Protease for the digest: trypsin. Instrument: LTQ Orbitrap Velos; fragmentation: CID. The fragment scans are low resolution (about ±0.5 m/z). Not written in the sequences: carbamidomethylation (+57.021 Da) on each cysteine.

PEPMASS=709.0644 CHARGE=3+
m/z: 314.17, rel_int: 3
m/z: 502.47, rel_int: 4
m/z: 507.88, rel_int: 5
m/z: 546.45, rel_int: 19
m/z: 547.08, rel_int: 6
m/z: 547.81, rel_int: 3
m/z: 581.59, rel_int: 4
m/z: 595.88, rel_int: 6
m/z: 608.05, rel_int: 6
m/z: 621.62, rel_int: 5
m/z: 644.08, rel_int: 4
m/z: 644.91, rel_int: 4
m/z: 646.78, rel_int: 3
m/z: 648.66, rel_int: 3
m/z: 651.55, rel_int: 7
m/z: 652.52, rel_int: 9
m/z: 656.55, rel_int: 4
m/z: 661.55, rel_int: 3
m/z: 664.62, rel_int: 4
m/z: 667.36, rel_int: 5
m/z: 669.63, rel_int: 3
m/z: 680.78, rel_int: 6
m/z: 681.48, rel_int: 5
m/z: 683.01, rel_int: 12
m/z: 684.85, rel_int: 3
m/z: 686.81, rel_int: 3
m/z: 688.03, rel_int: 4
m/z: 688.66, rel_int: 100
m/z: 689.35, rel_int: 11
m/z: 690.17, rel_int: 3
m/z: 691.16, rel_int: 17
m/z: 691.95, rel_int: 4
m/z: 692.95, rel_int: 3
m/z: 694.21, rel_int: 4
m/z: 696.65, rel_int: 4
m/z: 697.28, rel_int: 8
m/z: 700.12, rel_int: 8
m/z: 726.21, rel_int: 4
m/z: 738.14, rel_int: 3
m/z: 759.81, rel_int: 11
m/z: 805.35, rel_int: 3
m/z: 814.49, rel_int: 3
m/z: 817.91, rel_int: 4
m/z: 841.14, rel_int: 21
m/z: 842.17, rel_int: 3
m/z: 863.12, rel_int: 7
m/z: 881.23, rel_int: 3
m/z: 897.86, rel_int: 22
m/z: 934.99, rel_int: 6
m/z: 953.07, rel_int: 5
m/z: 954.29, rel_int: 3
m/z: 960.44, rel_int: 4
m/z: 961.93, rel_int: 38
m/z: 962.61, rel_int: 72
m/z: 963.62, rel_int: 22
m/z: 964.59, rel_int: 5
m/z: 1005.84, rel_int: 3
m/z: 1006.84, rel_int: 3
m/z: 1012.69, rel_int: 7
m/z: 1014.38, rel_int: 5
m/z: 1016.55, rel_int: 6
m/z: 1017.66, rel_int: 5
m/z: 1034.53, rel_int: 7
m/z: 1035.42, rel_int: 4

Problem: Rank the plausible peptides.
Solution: TTELYTLIVKPDNTYIIK
Reliability: 99%
Other possibilities: none

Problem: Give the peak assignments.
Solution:
ion	m/z
y9(2+)	546.45
y10(2+)	595.88
y11(2+)	652.52
y13(2+)	759.81
y14(2+)	841.14
y15(2+)	897.86
y16(2+)	961.93
y17(2+)	1012.69
b9	1034.53
b6-H2O	691.16
b9+i	1035.42

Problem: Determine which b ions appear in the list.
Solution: b9.